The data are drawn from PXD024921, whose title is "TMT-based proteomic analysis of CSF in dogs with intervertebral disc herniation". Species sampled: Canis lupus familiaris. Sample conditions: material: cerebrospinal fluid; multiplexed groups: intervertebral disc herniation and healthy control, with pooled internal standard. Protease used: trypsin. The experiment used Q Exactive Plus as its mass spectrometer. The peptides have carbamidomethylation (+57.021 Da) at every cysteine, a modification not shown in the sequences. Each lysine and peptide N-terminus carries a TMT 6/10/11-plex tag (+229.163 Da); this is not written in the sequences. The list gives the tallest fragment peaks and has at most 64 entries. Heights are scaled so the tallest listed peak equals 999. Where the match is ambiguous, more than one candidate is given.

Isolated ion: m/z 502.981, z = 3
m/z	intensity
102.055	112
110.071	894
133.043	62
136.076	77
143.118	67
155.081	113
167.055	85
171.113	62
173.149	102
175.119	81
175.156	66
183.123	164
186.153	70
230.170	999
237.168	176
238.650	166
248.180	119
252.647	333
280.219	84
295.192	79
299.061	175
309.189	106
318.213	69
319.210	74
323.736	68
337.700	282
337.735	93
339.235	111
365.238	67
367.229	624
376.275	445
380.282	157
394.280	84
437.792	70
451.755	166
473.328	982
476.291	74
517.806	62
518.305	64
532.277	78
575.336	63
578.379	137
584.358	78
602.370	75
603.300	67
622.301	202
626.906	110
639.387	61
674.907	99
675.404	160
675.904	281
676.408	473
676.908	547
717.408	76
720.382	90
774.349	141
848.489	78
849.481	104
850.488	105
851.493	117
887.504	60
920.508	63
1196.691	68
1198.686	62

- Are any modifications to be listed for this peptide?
  None to report.

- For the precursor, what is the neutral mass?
  1505.921 Da, obtained as 3 × (m/z − 1.00728).

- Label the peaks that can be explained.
  imm C(cam) (133.043) | intact tag (230.170) | y(2)^2 (237.168) | b(2)^2 (337.735) | y(1) (376.275) | b(3)^2 (394.280) | b(4)^2 (437.792) | y(6)-H2O^2 (451.755) | y(2) (473.328) | b(5)^2 (517.806) | b(5)^2 M+1 (518.305) | y(6) (920.508)

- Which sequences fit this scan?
  KSLSCPK (secure)

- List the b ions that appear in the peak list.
  b2, b3, b4 and b5.

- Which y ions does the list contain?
  y1, y2 and y6.

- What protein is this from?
  C4a anaphylatoxin (LOC481722, A0A8P0PB17), residues 818 to 824; the same sequence is also encoded elsewhere (other genes: 1).

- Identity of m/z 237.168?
  m/z 237.168 represents y(2)^2, namely the last 2 residues (PK), charge 2+.